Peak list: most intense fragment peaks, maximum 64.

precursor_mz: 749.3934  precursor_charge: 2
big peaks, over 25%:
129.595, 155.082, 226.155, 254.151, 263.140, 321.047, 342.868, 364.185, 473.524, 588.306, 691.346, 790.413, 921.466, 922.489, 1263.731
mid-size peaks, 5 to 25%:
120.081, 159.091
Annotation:
254.15 → internal PGV
691.35 → y6
790.41 → y7
921.47 → y8
ID: [Gln->pyro-Glu]-QVLPGVMVGVVEC[Carbamidomethyl]K [0.60]

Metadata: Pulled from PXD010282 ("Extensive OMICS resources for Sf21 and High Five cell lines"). Organisms in this study: Spodoptera frugiperda and Trichoplusia ni. Sample details: strain: High Five; material: cells; extract: tryptic peptides, high pH reversed-phase prefractionated; method: MaxQuant Andromeda peak list, HCD FTMS. Enzymatic digestion was performed using trypsin. Note that fragments of known charge are reported as if singly charged.